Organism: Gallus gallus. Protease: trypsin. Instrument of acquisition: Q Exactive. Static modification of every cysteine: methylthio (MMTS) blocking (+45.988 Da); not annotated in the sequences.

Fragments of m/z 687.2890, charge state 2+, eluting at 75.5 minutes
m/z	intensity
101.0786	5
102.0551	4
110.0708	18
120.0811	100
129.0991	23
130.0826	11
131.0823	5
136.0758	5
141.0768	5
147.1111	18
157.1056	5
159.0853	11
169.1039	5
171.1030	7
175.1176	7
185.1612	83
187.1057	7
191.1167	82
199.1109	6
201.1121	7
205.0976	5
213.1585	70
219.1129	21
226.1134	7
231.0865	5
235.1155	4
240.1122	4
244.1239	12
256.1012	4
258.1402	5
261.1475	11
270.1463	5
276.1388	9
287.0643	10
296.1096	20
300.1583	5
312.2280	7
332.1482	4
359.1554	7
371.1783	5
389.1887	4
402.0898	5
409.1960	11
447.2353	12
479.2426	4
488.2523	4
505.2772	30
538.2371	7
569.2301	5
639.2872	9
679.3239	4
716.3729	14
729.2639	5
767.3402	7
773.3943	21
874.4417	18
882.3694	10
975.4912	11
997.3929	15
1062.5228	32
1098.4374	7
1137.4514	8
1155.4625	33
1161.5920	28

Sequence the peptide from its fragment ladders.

The 2+ precursor ion, m/z 687.2890, has neutral mass 1372.563 Da.

With water plus a proton (19.018) as the starting point, the y ladder from the C-terminus reads:
y1 147.1111: +128.0933 = K
y2 296.1096: +148.9985 = C(+45.99)
y3 409.1960: +113.0864 = L/I
y4 538.2371: +129.0411 = E
y5 639.2872: +101.0501 = T
y6 767.3402: +128.0530 = Q
y7 882.3694: +115.0292 = D
y8 997.3929: +115.0235 = D
y9 1098.4374: +101.0445 = T
y10 1155.4625: +57.0251 = G
Between the last y ion and the whole peptide (MH+): 218.11 = a mass that would fit A + F

b ions read from the N-terminal end; the starting point is a proton (1.007):
b2 219.1129: +218.1056 = a mass that would fit A + F
b3 276.1388: +57.0259 = G

Putting the steps together: <218.1056>GTDDQTELCK. This is not a full sequence. Mass does not tell L from I, so L stands for either.

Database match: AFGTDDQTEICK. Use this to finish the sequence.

Gap 218.1056 -> AF (218.106)
The peptide's calculated mass is 1372.564 Da.

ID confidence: 99%
What each peak is: 147.1111 [y_1 +K]; 296.1096 [y_2 +C]; 409.1960 [y_3 +I]; 538.2371 [y_4 +E]; 639.2872 [y_5 +T]; 767.3402 [y_6 +Q]; 882.3694 [y_7 +D]; 997.3929 [y_8 +D]; 1098.4374 [y_9 +T]; 1155.4625 [y_10 +G]; 219.1129 [b_2 +AF]; 276.1388 [b_3 +G]; 1137.4514 [y_10-18]; 569.2301 [y_10-18(2+)]; 191.1167 [a_2]; 359.1554 [int(QTE)]; 102.0551 [E immonium]; 120.0811 [F immonium]